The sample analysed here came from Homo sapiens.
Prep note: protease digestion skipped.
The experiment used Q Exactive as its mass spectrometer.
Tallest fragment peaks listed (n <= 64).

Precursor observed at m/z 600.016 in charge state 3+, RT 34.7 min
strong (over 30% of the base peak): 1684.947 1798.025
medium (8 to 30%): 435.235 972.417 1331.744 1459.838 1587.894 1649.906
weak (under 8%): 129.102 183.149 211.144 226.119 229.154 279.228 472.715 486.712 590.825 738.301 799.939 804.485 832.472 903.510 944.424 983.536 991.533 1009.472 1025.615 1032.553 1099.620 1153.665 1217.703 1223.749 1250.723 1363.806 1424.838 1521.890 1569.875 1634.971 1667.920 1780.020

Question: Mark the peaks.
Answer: y14 1684.947 | precursor 1798.025 | y13 1587.894 | y12 1459.838 | y11 1331.744 | y3 435.235 | y13-18 1569.875 | b12 1363.806 | y14-17 1667.920 | y10 1217.703 | int PQ 226.119 | a2 183.149 | y8 991.533 | b2 211.144

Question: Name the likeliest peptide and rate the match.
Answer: {"LPQKNIIRLSAEPRY": "confident, 99%"}

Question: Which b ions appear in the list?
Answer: b2 and b12.

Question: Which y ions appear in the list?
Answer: y3, y8, y10, y11, y12, y13 and y14.

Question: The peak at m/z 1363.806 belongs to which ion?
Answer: m/z 1363.806 = b12; the first 12 residues (LPQKNIIRLSAE), charge 1+.